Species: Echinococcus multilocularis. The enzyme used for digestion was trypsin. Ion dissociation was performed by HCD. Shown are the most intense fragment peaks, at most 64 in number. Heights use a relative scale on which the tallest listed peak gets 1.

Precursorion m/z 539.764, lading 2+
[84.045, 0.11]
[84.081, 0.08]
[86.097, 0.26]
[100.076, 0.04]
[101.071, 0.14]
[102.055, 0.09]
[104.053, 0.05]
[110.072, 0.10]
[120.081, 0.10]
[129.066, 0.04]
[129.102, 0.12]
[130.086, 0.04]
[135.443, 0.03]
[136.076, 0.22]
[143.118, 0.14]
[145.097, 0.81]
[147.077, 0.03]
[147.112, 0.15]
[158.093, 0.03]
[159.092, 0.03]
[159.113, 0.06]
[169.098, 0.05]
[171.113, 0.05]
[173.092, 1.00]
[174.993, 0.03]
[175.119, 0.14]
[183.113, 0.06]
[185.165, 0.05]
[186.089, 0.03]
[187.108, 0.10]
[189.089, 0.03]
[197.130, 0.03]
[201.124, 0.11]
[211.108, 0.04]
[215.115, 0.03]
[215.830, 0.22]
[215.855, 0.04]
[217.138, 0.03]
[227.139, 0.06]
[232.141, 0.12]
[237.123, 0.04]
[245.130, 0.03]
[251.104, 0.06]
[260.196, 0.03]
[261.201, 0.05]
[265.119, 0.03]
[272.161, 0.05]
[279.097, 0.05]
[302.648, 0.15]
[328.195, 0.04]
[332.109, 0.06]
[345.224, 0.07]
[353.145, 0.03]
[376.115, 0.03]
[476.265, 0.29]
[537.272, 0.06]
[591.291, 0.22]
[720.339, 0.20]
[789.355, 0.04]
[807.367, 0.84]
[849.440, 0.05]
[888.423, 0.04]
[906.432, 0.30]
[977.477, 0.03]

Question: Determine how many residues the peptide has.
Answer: It contains 10 residues.

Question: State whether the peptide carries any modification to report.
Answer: Modifications to report: none.

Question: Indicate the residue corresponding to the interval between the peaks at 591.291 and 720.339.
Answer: For a gap of 129.048, the match is glutamate (E), with residue mass 129.043.

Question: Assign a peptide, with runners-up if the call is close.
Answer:
1. TAVSEDMLGR (99%)

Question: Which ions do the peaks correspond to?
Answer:
mz,ion
175.119,y1
232.141,y2
345.224,y3
476.265,y4
591.291,y5
720.339,y6
807.367,y7
906.432,y8
977.477,y9
173.092,b2
272.161,b3
158.093,y1-NH3
215.115,y2-NH3
328.195,y3-NH3
789.355,y7-H2O
888.423,y8-H2O
145.097,a2
143.118,AV-CO internal
159.113,VS-CO internal
169.098,VS-H2O internal
171.113,AV internal
187.108,VS internal
217.138,ML-CO internal
245.130,ML internal
332.109,SED internal
376.115,EDM internal
84.045,imm. E-H2O
86.097,imm. L/I
102.055,imm. E
104.053,imm. M

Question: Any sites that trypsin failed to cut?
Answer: It has none.

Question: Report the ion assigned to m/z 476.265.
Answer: The identity of the m/z 476.265 peak is y4: the last 4 residues (MLGR), charge 1+.

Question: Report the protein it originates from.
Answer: Vacuolar proton pump subunit B (EmuJ_001077900, A0A068YLI8), residues 110 to 119.

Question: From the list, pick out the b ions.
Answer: b2 and b3.